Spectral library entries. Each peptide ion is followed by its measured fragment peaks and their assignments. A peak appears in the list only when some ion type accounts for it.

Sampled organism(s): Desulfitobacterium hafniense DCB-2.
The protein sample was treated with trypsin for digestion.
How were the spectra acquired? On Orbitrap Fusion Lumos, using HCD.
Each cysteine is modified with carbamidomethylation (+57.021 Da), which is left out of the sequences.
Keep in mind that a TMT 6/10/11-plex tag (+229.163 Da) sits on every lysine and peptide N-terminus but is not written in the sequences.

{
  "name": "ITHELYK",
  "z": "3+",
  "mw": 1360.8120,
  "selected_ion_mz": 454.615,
  "ions": [[102.056,17.5,"imm. E"],[110.072,100.0,"imm. H"],[136.076,20.8,"imm. Y"],[230.171,75.0,"whole tag"],[239.115,5.5,"int(TH)"],[291.186,42.7,"b3(2+)"],[315.261,16.2,"a1"],[343.256,40.3,"b1"],[355.708,34.2,"b4(2+)"],[376.278,85.4,"y1"],[412.250,4.6,"b5(2+)"],[416.310,7.3,"a2"],[426.294,18.7,"b2-18"],[444.305,92.3,"b2"],[539.343,87.9,"y2"],[553.369,11.7,"a3"],[563.354,6.2,"b3-18"],[581.365,40.6,"b3"],[652.427,33.6,"y3"],[710.408,10.9,"b4"],[763.459,5.8,"y4-18"],[781.470,11.9,"y4"]]
}
Confidence: secure

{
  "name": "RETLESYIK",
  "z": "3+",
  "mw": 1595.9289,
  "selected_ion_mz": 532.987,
  "ions": [[102.056,5.4,"imm. E"],[136.077,49.1,"imm. Y"],[193.641,6.0,"b1(2+)"],[223.110,14.5,"int(SY-28)"],[230.172,26.4,"whole tag"],[251.105,4.2,"int(SY)"],[258.163,7.4,"b2(2+)"],[299.682,4.9,"b3-18(2+)"],[308.687,12.7,"b3(2+)"],[365.230,5.5,"b4(2+)"],[376.280,100.0,"y1"],[429.752,34.0,"b5(2+)"],[464.263,9.4,"b6-18(2+)"],[473.269,24.1,"b6(2+)"],[489.365,70.9,"y2"],[498.293,10.3,"b2-17"],[526.986,6.2,"p-18(3+)"],[545.796,4.0,"b7-18(2+)"],[554.802,13.2,"b7(2+)"],[599.341,27.3,"b3-17"],[611.344,4.2,"b8(2+)"],[652.430,20.3,"y3"],[701.458,4.2,"a4"],[712.425,15.2,"b4-17"],[729.453,4.0,"b4"],[739.463,28.0,"y4"],[830.502,4.8,"a5"],[841.471,10.0,"b5-17"],[858.497,10.2,"b5"],[868.506,7.6,"y5"],[917.534,5.8,"a6"],[927.518,5.7,"b6-18"],[928.507,8.9,"b6-17"],[945.530,9.9,"b6"],[1080.599,14.1,"a7"],[1108.595,8.4,"b7"],[1193.684,6.1,"y8-18"]]
}
Confidence: secure

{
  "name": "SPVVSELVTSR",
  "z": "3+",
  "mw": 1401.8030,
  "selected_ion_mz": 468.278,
  "ions": [[102.055,7.6,"imm. E"],[158.093,9.7,"y1-17"],[171.077,3.8,"int(TS-18)"],[173.129,3.1,"int(VT-28)"],[175.120,20.1,"y1"],[187.109,3.0,"int(VS)"],[189.088,10.7,"int(TS)"],[197.129,4.0,"int(PV)"],[199.072,5.6,"int(SE-18)"],[201.124,3.1,"int(VT)"],[215.140,3.2,"int(EL-28)"],[217.083,18.6,"int(SE)"],[230.171,15.7,"whole tag"],[243.135,3.6,"int(EL)"],[245.125,9.3,"y2-17"],[262.152,11.4,"y2"],[289.209,3.9,"a1"],[317.204,45.3,"b1"],[330.168,6.9,"int(SEL)"],[345.190,3.7,"y3-18"],[346.174,9.5,"y3-17"],[363.200,38.3,"y3"],[414.257,5.6,"b2"],[444.259,3.6,"y4-18"],[462.269,50.7,"y4"],[485.331,29.3,"a3"],[513.326,100.0,"b3"],[575.354,32.5,"y5"],[584.400,6.2,"a4"],[612.395,25.0,"b4"],[681.417,18.8,"b5-18"],[686.387,5.8,"y6-18"],[699.427,11.6,"b5"],[704.397,13.0,"y6"],[773.418,5.6,"y7-18"],[791.430,29.9,"y7"],[800.476,6.8,"a6"],[810.461,5.0,"b6-18"],[828.470,20.0,"b6"],[890.498,5.1,"y8"]]
}
Confidence: secure

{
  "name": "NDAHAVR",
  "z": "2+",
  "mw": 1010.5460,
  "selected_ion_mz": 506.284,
  "ions": [[110.072,58.9,"imm. H"],[143.119,17.1,"int(AV-28)"],[158.093,12.0,"y1-17"],[171.114,14.3,"int(AV)"],[175.120,91.1,"y1"],[209.105,24.5,"int(AH)"],[230.171,25.3,"whole tag"],[257.162,6.2,"y2-17"],[274.189,5.5,"y2"],[280.142,18.2,"int(AHA)"],[328.200,9.7,"y3-17"],[334.174,81.5,"b4(2+)"],[344.215,12.8,"b1"],[345.226,7.7,"y3"],[369.693,44.6,"b5(2+)"],[395.170,9.8,"int(DAHA)"],[419.227,9.9,"b6(2+)"],[459.243,99.8,"b2"],[497.771,16.7,"p-17(2+)"],[502.286,5.7,"a3"],[530.281,100.0,"b3"],[536.296,11.6,"y5-17"],[553.323,77.9,"y5"],[639.345,13.3,"a4"],[667.340,38.3,"b4"],[710.383,9.6,"a5"],[738.377,32.4,"b5"]]
}
Confidence: secure

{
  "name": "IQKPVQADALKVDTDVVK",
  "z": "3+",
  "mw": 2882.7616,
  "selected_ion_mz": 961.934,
  "ions": [[230.172,100.0,"whole tag"],[343.257,7.8,"b1"],[376.279,27.2,"y1"],[471.315,8.7,"b2"],[475.347,7.4,"y2"],[574.417,8.9,"y3"],[790.494,13.3,"y5"],[800.585,9.9,"a3"],[828.577,23.1,"b3"],[905.523,8.7,"y6"],[940.604,12.8,"b11(2+)"],[1338.820,9.6,"b8"],[1339.823,12.1,"b8 isotope"]]
}
Confidence: secure